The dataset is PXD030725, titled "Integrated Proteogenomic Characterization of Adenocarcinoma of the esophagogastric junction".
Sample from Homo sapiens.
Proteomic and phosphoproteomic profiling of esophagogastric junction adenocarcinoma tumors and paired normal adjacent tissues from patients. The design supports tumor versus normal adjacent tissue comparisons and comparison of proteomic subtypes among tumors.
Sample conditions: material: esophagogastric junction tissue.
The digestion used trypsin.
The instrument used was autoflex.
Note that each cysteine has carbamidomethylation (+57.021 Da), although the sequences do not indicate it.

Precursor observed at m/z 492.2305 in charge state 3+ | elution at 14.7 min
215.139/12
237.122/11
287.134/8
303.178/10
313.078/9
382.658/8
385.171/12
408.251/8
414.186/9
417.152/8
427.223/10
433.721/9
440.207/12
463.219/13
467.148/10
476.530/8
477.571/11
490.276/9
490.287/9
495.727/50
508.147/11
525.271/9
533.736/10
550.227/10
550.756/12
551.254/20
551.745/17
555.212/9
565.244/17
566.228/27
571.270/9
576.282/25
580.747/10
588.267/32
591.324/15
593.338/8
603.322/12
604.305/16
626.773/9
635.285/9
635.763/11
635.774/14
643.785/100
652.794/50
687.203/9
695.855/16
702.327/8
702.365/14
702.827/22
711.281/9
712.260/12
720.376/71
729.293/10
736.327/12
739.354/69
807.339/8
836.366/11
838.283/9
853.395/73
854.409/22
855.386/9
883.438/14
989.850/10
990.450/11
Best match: AVEGQHNYLCAGR [99%]
Modified residues: only the fixed ones
Backbone bonds with an ion: 8 of 12
Measured neutral mass: 1473.670 Da
Residues whose order the peaks leave open: G4-Q5, L9-C10, A11-R13
Annotated peaks: 643.785 y11-H2O 2+, 853.395 y7, 739.354 y6, 652.794 y11 2+, 495.727 y8 2+, 588.267 y10 2+, 576.282 y5, 551.254 y9-NH3 2+, 736.327 b7, 836.366 y7-NH3, 990.450 y8, 303.178 y3, 702.327 y12 2+